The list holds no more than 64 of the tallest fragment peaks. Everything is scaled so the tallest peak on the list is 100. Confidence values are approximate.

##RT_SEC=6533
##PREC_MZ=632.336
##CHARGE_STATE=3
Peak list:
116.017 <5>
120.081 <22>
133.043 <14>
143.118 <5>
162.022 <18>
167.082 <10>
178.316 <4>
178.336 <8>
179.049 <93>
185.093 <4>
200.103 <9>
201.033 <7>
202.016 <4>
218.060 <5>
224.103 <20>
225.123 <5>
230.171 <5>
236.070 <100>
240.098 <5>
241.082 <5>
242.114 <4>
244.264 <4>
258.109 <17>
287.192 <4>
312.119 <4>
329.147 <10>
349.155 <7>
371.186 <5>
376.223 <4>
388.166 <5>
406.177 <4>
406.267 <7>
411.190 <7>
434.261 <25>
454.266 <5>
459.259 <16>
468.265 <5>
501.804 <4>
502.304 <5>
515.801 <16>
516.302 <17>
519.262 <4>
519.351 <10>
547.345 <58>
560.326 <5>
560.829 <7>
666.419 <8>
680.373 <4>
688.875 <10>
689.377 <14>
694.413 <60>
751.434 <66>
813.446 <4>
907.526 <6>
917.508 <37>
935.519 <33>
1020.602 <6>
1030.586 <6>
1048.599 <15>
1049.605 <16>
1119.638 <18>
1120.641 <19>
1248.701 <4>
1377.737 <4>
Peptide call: (tmt)-GFLFGPSLAQELGLGC(cam)
Chance of being right: 99%
Runners-up: nothing close
PTMs: a TMT 6/10/11-plex tag on the N-terminus and carbamidomethylation on C16
Calculated monoisotopic mass: 1893.9862 Da
Backbone bonds with an ion: 13 of 15
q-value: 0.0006
Protein: Adenine phosphoribosyltransferase (APRT, P07741)
Specificity: one end was not made by the enzyme
Fragment annotation:
* 179.05 = y1
* 236.07 = y2
* 349.16 = y3
* 406.18 = y4
* 519.26 = y5
* 287.19 = b1
* 434.26 = b2
* 547.35 = b3
* 694.41 = b4
* 751.43 = b5
* 935.52 = b7
* 1048.60 = b8
* 1119.64 = b9
* 218.06 = y2-H2O
* 388.17 = y4-H2O
* 917.51 = b7-H2O
* 1030.59 = b8-H2O
* 406.27 = a2
* 519.35 = a3
* 666.42 = a4
* 907.53 = a7
* 167.08 = int. PS-H2O
* 185.09 = int. PS
* 200.10 = int. AQ
* 224.10 = int. GPS-H2O
* 240.10 = int. QE-H2O
* 242.11 = int. GPS
* 258.11 = int. QE
* 329.15 = int. AQE
* 120.08 = immonium F
* 133.04 = immonium C(cam)
* 230.17 = tag ion
* 1049.61 = b8+i
* 1120.64 = b9+i

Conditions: The sample was sourced from Homo sapiens. Peptides were generated by digestion with trypsin. Acquisition details: instrument Orbitrap Fusion Lumos, fragmentation HCD.